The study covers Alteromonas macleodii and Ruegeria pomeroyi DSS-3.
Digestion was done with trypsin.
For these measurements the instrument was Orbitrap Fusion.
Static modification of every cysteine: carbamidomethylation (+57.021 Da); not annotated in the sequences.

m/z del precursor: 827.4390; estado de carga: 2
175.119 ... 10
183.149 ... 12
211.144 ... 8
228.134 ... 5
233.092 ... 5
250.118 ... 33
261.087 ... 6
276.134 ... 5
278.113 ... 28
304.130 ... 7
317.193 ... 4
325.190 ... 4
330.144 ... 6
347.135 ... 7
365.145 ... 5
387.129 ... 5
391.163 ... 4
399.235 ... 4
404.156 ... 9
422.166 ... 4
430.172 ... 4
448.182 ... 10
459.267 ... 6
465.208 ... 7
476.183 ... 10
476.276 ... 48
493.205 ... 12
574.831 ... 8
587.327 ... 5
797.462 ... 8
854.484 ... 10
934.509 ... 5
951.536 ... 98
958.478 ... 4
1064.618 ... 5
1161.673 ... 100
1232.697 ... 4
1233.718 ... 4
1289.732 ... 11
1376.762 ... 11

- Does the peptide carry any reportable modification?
  None to report.

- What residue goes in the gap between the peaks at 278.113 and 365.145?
  Taking the difference yields 87.032, in agreement with serine (S), residue mass 87.032.

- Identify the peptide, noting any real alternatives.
  NYSGAPLPGPLQAAAAR, very strong, 99%

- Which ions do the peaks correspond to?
  175.119 -> y1, 183.149 -> internal PL-CO, 211.144 -> internal PL, 250.118 -> a2, 261.087 -> b2-NH3, 278.113 -> b2, 317.193 -> y3, 347.135 -> b3-H2O, 365.145 -> b3, 399.235 -> y8²⁺, 404.156 -> b4-H2O, 422.166 -> b4, 459.267 -> y5, 465.208 -> a5, 476.276 -> y10²⁺, 493.205 -> b5, 587.327 -> y6, 797.462 -> y8, 854.484 -> y9, 934.509 -> y10-NH3, 951.536 -> y10, 1064.618 -> y11, 1161.673 -> y12, 1289.732 -> y14, 1376.762 -> y15

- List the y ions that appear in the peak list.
  y1, y3, y5, y6, y8, y9, y10, y11, y12, y14 and y15.

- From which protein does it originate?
  Aminotransferase, classes I and II (SPO3417, Q5LMZ5, Ruegeria pomeroyi), residues 270 to 286.